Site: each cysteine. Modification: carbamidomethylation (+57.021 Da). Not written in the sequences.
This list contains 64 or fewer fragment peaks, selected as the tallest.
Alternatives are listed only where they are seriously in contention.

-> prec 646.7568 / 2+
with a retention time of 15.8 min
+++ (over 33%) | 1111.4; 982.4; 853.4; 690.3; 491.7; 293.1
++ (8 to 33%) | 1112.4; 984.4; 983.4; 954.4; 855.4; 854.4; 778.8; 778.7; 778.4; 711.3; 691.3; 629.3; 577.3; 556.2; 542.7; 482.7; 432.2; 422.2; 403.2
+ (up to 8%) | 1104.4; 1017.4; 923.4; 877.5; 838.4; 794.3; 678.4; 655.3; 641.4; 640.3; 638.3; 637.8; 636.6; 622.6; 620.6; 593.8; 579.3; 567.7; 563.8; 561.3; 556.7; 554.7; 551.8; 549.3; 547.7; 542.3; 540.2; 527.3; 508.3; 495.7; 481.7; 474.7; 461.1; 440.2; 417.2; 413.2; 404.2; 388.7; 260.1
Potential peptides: {"GMSREEYEEY": 0.99}
Modified residues: none
Elemental formula: C54H77N13O22S
Theoretical neutral mass: 1291.5027 Da
Mass error: -2.8 ppm
Explained intensity: 61%
Cleavages seen: 8 of 9
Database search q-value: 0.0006
Protein match: Complexin-3 (CPLX3, Q8WVH0)
Protein positions: 38-47
Species: Homo sapiens
Precursor neutral mass: 1291.499 Da
Cleavage: one end was not made by the enzyme
Residues the ladder does not order: G1-M2
What each peak is:
mz,ion
293.1,y2-H2O
422.2,y3-H2O
432.2,b4
440.2,y3
491.7,b8^2
556.2,b9^2
561.3,b5
637.8,precursor-H2O^2
690.3,b6
691.3,b6 M+1
853.4,b7
854.4,b7 M+1
954.4,a8
982.4,b8
983.4,b8 M+1
1017.4,y7
1104.4,y8
1111.4,b9
1112.4,b9 M+1

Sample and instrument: Taxonomy: Homo sapiens. Retina homogenised, reduced/alkylated, in-solution digestion with trypsin, chymotrypsin or LysC+AspN; Evosep One C18 (30 samples/day), timsTOF Pro 2, positive mode dda-PASEF. Conditions of this sample: material: neural retina; clinical group: healthy (no visual impairment). The protease here was chymotrypsin. Data were collected on timsTOF Pro 2. Expect fragment mass errors of up to 0.5 m/z.